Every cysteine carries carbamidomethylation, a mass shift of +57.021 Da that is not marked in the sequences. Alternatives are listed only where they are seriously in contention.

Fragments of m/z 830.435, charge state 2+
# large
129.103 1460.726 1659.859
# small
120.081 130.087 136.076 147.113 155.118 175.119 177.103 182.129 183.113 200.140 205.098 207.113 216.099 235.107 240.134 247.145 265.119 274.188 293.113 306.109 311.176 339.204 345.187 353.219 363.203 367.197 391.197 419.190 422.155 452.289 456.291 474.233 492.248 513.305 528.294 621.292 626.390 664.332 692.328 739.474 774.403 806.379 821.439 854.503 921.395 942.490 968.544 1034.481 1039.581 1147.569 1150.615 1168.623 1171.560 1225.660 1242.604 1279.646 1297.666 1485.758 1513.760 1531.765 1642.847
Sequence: KAYEEANDLLGD(-18.01)IVK
Chance of being right: 85%
Other contenders: -
PTMs: dehydration on D12
Molecular formula: C74H118N18O25
Theoretical neutral mass: 1658.8516 Da
Intensity explained: 82%
Bond coverage: 11 of 14
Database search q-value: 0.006
Stretches of unproven order: G11-V14
Peak annotations:
* 1659.86 = precursor
* 129.10 = y(1)-H2O
* 1460.73 = y(13)
* 1531.77 = y(14)
* 1168.62 = y(11)
* 1039.58 = y(10)
* 513.31 = y(5)
* 1297.67 = y(12)
* 1034.48 = b(9)
* 739.47 = y(7)
* 968.54 = y(9)
* 921.40 = b(8)
* 626.39 = y(6)
* 147.11 = y(1)
* 136.08 = immonium Y
* 200.14 = b(2)
* 1147.57 = b(10)
* 854.50 = y(8)
* 130.09 = y(1)-NH3
* 363.20 = b(3)
* 1513.76 = b(14)
* 293.11 = YE internal
* 621.29 = b(5)
* 492.25 = b(4)
* 183.11 = b(2)-NH3
* 692.33 = b(6)
* 1279.65 = y(12)-H2O
* 474.23 = b(4)-H2O
* 182.13 = b(2)-H2O
* 265.12 = YE-CO internal
* 1485.76 = a(14)
* 821.44 = precursor-H2O²⁺
* 207.11 = AY-CO internal
* 422.16 = YEE internal
* 235.11 = AY internal
* 806.38 = b(7)
* 367.20 = GD(-18.01)IV internal
* 1150.62 = y(11)-H2O
* 664.33 = a(6)

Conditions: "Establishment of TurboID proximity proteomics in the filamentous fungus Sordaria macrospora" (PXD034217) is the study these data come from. Species sampled: Sordaria macrospora. The sample: material: mycelium; medium: Sordaria Westergaard's medium with 50 nM biotin and 40 mg/L arginine; time: 4 days growth; treatment: biotin boost 10 µM, 30 min; extract: biotin affinity purification (Strep-Tactin). The enzyme used for digestion was trypsin. Mass spectrometer used: Q Exactive HF. These are deconvoluted peaks, so an ion of higher charge, the precursor included, can appear at its 1+ m/z.